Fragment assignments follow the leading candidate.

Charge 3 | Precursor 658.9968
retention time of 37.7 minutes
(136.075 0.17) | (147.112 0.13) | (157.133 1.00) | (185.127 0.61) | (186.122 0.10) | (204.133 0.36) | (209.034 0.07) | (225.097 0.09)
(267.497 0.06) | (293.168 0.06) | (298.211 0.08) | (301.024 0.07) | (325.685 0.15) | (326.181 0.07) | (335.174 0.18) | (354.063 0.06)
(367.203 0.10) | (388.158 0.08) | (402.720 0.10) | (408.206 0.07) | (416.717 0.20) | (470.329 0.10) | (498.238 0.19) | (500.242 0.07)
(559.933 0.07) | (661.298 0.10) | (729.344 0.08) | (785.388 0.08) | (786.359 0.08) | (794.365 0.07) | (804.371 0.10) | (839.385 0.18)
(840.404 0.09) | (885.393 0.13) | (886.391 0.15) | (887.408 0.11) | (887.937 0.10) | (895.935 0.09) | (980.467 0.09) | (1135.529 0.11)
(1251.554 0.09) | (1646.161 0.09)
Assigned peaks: 147.112 = y1+, 204.133 = y2+, 335.174 = y3+, 498.238 = y4+, 661.298 = y5+, 885.393 = y7+, 1135.529 = y9+, 839.385 = y14++, 895.935 = y15++, 185.127 = b2+, 298.211 = b3+, 186.122 = y2-H2O+, 980.467 = y8-H2O+, 887.408 = y15-NH3++, 157.133 = a2+, 225.097 = internal-SH, 388.158 = internal-SHY, 136.075 = imm(Y)
Peptide call: ALLANNKDHLSHYYMGK
ID confidence: 99%
Alternative assignments: -
Modifications: none
Elemental formula: C88H135N25O25S
Matched intensity: 64%
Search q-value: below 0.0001
Protein's organism: Nitrospira moscoviensis

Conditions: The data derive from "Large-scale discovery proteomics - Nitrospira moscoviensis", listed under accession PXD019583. Biological source: Nitrospira moscoviensis. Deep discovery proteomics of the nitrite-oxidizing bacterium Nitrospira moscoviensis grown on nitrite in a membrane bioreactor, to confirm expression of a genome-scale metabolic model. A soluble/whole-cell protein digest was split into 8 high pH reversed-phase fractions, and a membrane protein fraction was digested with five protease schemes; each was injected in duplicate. Recorded for this sample: run type: fraction series; strain: M-1; genome: NZ_CP011801.1; material: cells; medium: NOB mineral salts medium with nitrite; setting: membrane bioreactor, steady state; extract: soluble protein fraction, high pH reversed-phase fractionated; fraction: high pH fraction 6. The protease used was trypsin. Instrument of acquisition: Q Exactive.